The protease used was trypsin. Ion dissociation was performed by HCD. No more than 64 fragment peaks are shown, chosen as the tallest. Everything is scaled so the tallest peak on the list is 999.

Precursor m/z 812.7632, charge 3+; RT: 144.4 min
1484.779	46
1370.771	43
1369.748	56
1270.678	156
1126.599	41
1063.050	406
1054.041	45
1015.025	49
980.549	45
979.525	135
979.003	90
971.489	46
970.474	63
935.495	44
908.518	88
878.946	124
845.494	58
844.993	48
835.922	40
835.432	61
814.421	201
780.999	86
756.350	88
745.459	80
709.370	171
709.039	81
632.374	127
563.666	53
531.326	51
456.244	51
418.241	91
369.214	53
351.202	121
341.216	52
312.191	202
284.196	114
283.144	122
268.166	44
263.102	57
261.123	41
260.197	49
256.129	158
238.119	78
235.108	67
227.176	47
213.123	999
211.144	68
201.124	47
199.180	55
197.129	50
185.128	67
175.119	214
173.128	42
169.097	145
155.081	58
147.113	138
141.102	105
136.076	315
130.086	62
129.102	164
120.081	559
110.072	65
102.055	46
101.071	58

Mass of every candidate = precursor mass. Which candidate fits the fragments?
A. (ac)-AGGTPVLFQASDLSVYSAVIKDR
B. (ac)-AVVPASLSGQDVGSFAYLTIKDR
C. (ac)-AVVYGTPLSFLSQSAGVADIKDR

B

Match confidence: 0.99
Fragment annotation: imm Q (101.07), imm F (120.08), imm Y (136.08), int. PA-28 (141.10), int. PA (169.10), int. SL-28 (173.13), y1 (175.12), a2 (185.13), int. VP (197.13), int. SL (201.12), b2 (213.12), int. SF (235.11), int. PAS-18 (238.12), int. PAS (256.13), int. VPA (268.17), a3 (284.20), b3 (312.19), int. PASL (369.21), y3 (418.24), int. PASLS (456.24), y4 (531.33), y5 (632.37), y20(3+) (709.04), y20(3+) M+1 (709.37), y6 (745.46), y15(2+) (835.43), y16(2+) (878.95), y7 (908.52), y17(2+) (935.50), y18(2+) (979.00), y20-18(2+) (1054.04), y20(2+) (1063.05), y11 (1270.68), y12 (1369.75), y13 (1484.78)